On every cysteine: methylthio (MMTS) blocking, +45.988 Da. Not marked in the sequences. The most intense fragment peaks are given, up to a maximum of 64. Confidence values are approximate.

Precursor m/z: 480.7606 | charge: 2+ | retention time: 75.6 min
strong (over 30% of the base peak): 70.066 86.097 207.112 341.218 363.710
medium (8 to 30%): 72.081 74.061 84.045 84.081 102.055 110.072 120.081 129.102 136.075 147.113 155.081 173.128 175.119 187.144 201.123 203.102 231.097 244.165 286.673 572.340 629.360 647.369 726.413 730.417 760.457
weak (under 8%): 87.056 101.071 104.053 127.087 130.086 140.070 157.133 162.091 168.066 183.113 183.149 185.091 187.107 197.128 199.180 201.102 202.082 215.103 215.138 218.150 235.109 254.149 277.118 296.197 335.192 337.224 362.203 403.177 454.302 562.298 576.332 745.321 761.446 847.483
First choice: SFPGPLGSAK (0.99)
Mods: none
Calculated mass: 959.5076 Da
Precursor error: -1.0 ppm
Share of listed intensity explained: 55%
Bond coverage: 6 of 9
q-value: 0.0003
Measured neutral mass: 959.507 Da
Order not fixed by the main ion series: S1-F2, P5-L6, G7-S8
Peak labels: {"immonium P": 70.066, "immonium K-NH3": 84.081, "immonium L/I": 86.097, "immonium F": 120.081, "PG-CO internal": 127.087, "y1-H2O": 129.102, "y1-NH3": 130.086, "y1": 147.113, "PG internal": 155.081, "y2-NH3": 201.123, "a2": 207.112, "y2": 218.150, "b2": 235.109, "y6(2+)": 286.673, "y4": 362.203, "y8(2+)": 363.710, "y6": 572.340, "y7": 629.360, "y8": 726.413}

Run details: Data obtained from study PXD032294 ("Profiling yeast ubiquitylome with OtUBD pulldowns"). The origin of the sample is Saccharomyces cerevisiae. Enzyme used for proteolysis: trypsin. Recorded on Q Exactive.